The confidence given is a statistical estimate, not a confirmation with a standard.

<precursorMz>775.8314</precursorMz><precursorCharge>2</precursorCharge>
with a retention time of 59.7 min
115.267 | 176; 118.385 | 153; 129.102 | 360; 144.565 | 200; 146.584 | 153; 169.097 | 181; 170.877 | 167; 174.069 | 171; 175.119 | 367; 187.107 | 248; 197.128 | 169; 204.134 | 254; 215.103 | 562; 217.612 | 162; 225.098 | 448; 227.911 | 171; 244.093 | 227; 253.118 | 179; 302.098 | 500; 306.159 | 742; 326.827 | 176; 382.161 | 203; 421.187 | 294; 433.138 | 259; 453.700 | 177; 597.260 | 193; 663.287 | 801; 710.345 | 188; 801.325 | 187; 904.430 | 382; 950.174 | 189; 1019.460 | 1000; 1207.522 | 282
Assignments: {"175.119": "y1", "306.159": "y2", "421.187": "y3", "663.287": "y5", "904.430": "y7", "1019.460": "y8", "1207.522": "y10", "215.103": "b2", "187.107": "a2", "244.093": "internal-DQ", "302.098": "internal-DEG", "433.138": "internal-DEGM"}
Best hit: VDEGMDQINQDMR
Match confidence: almost certain
Also possible: none
Modified residues: none; Chemical formula: C60H99N19O25S2; Theoretical neutral mass: 1549.6501 Da; Intensity explained: 57%; Organism: Dicentrarchus labrax; Stretches of unproven order: V1-D2, G4-M5, Q7-I8, N9-Q10

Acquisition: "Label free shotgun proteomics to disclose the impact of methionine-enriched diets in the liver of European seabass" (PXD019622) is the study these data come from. Taxonomy: Dicentrarchus labrax. Recorded for this sample: material: liver; time: 85 days of feeding. Digestion: trypsin. Which instrument? Q Exactive.